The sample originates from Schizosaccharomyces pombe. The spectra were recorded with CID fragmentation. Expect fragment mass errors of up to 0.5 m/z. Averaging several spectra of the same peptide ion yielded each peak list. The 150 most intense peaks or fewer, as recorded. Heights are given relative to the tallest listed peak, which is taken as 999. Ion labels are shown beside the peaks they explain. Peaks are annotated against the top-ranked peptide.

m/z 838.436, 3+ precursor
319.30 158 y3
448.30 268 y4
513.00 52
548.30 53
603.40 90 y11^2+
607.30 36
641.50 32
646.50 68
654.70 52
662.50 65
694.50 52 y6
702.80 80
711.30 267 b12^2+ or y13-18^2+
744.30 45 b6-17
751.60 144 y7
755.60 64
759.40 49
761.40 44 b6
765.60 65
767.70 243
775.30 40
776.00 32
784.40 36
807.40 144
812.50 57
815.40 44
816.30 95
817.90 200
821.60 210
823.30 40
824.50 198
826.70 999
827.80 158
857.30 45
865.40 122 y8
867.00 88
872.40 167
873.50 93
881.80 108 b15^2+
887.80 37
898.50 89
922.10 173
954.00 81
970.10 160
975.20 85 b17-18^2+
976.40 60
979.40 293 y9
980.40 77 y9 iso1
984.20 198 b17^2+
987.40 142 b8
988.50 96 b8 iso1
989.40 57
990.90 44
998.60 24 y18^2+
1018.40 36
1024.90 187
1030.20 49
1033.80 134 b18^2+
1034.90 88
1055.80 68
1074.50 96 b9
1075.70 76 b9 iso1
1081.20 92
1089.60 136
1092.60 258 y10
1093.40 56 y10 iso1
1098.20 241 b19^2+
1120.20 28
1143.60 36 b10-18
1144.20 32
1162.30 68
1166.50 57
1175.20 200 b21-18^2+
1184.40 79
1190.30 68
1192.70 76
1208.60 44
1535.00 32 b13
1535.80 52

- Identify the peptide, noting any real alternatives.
    QEFLNELISSFLLNNGFVETAK | 99%

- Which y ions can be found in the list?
  y3, y4, y6, y7, y8, y9, y10, y11 and y18.

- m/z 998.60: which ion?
  Ion: y18^2+. m/z: 998.60. Corresponds to the last 18 residues (NELISSFLLNNGFVETAK), charge 2+.

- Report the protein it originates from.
  GID complex subunit 1 (gid1, O94712), residues 265 to 286.

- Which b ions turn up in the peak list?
  b6, b8, b9, b13, b15, b17, b18 and b19.